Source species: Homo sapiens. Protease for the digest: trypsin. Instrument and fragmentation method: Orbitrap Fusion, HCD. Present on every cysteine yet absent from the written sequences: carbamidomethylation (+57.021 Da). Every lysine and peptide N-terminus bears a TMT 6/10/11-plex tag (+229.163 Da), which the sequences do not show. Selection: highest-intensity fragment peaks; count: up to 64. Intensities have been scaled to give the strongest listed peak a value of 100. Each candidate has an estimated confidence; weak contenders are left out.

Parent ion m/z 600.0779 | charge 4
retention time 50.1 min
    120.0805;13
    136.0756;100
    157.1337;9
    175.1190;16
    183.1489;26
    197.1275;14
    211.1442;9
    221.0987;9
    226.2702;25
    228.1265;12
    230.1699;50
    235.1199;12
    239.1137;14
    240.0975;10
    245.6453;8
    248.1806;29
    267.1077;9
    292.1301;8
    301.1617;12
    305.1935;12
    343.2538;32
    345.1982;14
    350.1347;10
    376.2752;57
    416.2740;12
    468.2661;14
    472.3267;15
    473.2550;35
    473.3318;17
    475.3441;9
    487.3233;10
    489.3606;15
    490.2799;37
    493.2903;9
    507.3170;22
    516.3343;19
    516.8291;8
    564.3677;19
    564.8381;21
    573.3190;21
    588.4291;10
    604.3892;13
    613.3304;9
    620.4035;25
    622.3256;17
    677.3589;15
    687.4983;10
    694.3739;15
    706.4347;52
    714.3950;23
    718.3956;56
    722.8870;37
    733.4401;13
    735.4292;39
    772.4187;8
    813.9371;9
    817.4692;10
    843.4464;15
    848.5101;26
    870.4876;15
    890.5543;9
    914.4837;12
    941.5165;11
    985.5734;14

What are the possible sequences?
DQQLEALQQEHLDLMK
Probability: 0.99

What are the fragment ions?
230.1699 is cleaved tag | 245.6453 is y2-17^2 | 345.1982 is b1 | 376.2752 is y1 | 473.2550 is b2 | 493.2903 is y6^2 | 507.3170 is y2 | 573.3190 is a3 | 613.3304 is y8-17^2 | 620.4035 is y3 | 677.3589 is y9-17^2 | 714.3950 is b4 | 718.3956 is y4-17 | 735.4292 is y4 | 843.4464 is b5 | 848.5101 is y5 | 914.4837 is b6 | 985.5734 is y6

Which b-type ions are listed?
b1, b2, b4, b5 and b6.